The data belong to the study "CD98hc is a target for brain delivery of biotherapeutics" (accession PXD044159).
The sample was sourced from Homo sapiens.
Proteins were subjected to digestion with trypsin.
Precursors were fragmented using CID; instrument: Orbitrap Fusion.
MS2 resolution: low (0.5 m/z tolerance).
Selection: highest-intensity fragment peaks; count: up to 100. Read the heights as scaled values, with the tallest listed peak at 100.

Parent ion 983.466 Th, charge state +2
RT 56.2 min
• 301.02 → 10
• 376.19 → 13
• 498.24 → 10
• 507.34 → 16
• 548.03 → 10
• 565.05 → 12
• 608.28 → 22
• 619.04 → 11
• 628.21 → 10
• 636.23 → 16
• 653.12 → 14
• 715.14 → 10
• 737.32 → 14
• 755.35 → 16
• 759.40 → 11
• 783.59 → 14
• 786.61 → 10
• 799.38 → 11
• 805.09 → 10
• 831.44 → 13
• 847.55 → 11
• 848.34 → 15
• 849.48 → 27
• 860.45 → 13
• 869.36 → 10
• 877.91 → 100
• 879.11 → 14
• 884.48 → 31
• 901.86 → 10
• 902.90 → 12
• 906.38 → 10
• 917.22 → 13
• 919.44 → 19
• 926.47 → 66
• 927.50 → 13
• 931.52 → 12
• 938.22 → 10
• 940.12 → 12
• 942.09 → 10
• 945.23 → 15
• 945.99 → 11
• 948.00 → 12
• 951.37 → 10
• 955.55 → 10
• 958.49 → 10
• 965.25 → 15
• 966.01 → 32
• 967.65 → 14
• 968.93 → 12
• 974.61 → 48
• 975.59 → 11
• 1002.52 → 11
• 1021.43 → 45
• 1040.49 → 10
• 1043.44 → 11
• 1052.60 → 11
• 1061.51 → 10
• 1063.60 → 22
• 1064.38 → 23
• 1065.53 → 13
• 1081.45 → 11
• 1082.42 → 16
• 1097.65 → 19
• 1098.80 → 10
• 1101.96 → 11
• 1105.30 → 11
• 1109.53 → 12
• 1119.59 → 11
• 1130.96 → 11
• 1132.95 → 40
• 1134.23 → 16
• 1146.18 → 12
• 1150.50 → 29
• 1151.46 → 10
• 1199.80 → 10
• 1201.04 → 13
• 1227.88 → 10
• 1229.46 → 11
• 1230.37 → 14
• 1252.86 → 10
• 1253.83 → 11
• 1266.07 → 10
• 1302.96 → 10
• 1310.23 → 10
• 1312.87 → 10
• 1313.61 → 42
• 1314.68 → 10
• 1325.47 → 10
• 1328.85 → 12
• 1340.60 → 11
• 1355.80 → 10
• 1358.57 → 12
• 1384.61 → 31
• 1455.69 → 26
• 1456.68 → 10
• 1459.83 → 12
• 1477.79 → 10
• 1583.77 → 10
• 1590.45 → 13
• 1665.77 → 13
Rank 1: NPGNQAAYEHFETMK[TMT6plex]
Conf.: firm, 99%
Explained intensity: 41%
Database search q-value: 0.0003
Organism: Homo sapiens
Precursor neutral mass: 1964.917 Da
Residues whose order the peaks leave open: none
Labelled peaks:
ion	m/z
y1 +K[TMT6plex]	376.19
y2 +M	507.34
y3 +T	608.28
y4 +E	737.32
y5 +F	884.48
y6 +H	1021.43
y7 +E	1150.50
y8 +Y	1313.61
y9 +A	1384.61
y10 +A	1455.69
y11 +Q	1583.77
y12^2 +N	849.48
y13^2 +G	877.91
y14^2 +P	926.47
b10	1082.42
b11 +F	1229.46
b12 +E	1358.57
b7-17	636.23
b10-18	1064.38
b12-18	1340.60
parent-18^2	974.61
b10-18 13C	1065.53
y7 13C	1151.46
y8 13C	1314.68
y10 13C	1456.68